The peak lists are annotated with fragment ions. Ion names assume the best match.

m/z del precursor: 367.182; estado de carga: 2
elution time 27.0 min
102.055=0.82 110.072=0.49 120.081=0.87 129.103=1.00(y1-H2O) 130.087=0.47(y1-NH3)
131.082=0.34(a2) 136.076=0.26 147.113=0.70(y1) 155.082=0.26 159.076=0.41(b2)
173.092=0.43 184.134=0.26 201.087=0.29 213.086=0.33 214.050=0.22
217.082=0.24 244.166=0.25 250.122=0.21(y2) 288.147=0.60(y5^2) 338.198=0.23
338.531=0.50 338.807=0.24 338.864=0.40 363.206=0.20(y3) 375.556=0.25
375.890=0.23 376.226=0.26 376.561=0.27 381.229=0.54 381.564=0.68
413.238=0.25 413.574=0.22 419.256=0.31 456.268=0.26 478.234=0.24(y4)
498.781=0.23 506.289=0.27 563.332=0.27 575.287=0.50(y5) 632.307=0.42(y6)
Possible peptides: {"TGPDLCK": "99%"}
PTMs: none
Elemental formula: C30H52N8O11S
Bond coverage: 6 of 6
Source protein: Isoform V2 of Versican core protein (Vcan, Q62059-3)
Protein positions: 1307-1313
Order not shown by the fragments: none

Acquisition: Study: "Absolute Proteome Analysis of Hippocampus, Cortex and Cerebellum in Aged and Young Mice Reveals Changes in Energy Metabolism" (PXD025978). Derived from Mus musculus. Conditions of this sample: strain: C57BL/10J; extract: SDS lysate, MED FASP LysC and trypsin digest. Proteins were digested with trypsin. Spectra were acquired by HCD fragmentation; the instrument was Q Exactive HF.